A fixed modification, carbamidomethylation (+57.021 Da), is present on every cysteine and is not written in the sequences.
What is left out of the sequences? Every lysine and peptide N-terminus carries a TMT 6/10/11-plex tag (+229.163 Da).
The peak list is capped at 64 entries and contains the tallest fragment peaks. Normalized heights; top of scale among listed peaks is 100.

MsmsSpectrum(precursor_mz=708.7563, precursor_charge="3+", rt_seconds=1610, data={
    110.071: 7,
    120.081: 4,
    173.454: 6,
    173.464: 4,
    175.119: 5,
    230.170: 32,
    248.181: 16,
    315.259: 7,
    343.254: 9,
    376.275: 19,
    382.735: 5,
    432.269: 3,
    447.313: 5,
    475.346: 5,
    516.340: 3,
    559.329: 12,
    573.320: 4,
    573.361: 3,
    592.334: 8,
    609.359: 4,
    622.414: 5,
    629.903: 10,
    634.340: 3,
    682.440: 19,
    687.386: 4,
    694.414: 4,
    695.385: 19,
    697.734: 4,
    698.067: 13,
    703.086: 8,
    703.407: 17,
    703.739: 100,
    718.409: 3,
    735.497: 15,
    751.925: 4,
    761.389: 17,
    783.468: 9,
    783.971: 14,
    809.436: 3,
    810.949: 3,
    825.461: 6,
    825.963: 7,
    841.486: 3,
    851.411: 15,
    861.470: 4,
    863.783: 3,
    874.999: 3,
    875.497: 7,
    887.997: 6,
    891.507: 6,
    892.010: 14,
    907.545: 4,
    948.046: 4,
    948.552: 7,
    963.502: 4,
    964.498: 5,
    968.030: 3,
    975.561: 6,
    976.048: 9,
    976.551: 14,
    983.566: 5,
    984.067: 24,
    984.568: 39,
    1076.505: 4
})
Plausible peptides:
  ITDSDVKGDLFVK - 0.99
Modified residues: only the fixed ones
Elemental formula: C88[13C]12H165N18[15N]3O28
Error: +1.1 ppm
Matched intensity: 36%
Bond coverage: 8 of 12
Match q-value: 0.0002
Protein: Izumo sperm-egg fusion protein 1 (IZUMO1, Q8IYV9)
Species: Homo sapiens
Neutral mass: 2123.247 Da
Interpreted peaks: imm(F) = 120.081; whole tag = 230.170; a1+ = 315.259; b1+ = 343.254; y1+ = 376.275; y2+ = 475.346; b3+ = 559.329; b7++ = 609.359; y3+ = 622.414; y8++ = 682.440; b9++ = 695.385; parent-NH3+++ = 703.086; y4+ = 735.497; b10++ = 751.925; b5+ = 761.389; y10++ = 783.468; y10++ M+1 = 783.971; b11++ = 825.461; b11++ M+1 = 825.963; b12++ = 874.999; y12++ = 891.507; y6+ = 907.545

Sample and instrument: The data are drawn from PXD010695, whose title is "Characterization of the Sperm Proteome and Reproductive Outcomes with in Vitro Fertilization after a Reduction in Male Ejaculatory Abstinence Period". The biological material was derived from Homo sapiens. Conditions of this sample: material: sperm from semen; clinical group: normal. Proteolysis: trypsin. Which instrument and fragmentation? Orbitrap Fusion and HCD.